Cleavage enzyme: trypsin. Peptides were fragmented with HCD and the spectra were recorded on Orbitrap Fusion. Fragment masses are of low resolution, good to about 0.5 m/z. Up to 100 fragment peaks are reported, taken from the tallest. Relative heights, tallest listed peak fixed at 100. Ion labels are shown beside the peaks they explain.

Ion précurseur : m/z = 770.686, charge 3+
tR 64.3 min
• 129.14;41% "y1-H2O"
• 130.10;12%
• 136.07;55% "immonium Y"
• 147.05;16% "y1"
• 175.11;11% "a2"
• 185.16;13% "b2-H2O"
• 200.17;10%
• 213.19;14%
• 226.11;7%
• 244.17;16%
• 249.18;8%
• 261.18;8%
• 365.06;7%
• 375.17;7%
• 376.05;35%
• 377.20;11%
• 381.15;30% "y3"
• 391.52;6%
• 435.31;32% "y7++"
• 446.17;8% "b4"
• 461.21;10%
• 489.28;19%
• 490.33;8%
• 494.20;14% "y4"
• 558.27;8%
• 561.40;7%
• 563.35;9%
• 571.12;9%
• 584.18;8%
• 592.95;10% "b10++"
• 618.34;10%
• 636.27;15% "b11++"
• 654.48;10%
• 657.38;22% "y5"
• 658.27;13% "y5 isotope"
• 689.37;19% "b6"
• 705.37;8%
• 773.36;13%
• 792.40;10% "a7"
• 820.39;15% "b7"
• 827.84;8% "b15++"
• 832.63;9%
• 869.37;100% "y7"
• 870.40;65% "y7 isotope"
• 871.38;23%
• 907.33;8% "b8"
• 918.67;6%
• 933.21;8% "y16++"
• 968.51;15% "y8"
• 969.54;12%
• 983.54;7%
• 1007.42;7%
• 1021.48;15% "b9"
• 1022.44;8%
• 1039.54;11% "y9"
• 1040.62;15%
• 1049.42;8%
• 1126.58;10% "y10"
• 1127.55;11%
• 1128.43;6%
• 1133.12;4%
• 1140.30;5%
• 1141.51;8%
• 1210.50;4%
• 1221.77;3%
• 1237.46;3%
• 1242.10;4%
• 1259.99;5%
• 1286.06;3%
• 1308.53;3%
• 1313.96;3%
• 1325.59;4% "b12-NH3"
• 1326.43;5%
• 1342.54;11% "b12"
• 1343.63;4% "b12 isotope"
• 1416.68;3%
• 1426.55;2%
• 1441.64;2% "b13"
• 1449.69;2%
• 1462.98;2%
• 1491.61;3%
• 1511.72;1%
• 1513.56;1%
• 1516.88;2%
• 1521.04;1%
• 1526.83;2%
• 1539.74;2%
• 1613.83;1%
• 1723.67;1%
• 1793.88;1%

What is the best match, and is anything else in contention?
1. AMKDNEMSNYSAVPDYIFSK (very strong)